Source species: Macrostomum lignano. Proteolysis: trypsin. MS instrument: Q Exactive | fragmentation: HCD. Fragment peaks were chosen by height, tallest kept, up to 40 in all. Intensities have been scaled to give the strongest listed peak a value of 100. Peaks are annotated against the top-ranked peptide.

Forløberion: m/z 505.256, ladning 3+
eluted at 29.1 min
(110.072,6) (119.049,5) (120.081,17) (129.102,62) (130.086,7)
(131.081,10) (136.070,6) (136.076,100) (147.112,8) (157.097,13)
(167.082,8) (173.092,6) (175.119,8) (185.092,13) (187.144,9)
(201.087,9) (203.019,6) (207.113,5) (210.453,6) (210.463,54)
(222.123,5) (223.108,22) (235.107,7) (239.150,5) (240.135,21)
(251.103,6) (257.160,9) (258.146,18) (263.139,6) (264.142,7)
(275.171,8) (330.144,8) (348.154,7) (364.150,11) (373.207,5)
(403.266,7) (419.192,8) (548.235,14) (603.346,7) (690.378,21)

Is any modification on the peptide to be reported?
Nope.

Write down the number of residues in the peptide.
Number of residues: 13.

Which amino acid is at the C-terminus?
Lysine, K.

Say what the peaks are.
y1 +K 147.11; y2 +Q 275.17; y3 +K 403.27; y5 +AE 603.35; y6 +S 690.38; b2 +PS 185.09; b3 +Y 348.15; b4 +A 419.19; b5 +E 548.24; y1-H2O 129.10; y1-NH3 130.09; y2-H2O 257.16; y2-NH3 258.15; b2-H2O 167.08; b3-H2O 330.14; a2 157.10; internal-AE-CO 173.09; internal-AE 201.09; internal-YA-CO 207.11; internal-SY-CO 223.11; internal-YA 235.11; internal-SY 251.10; internal-YAE 364.15; Imm-Y 136.08

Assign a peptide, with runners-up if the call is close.
PSYAEYLSAEKQK
Estimated confidence: almost certain

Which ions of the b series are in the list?
b2, b3, b4 and b5.

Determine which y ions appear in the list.
y1, y2, y3, y5 and y6.

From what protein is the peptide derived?
Fructose-bisphosphate aldolase (A0A1I8GQU2), residues 2 to 14.

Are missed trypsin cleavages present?
The number of missed sites is 1: after K11.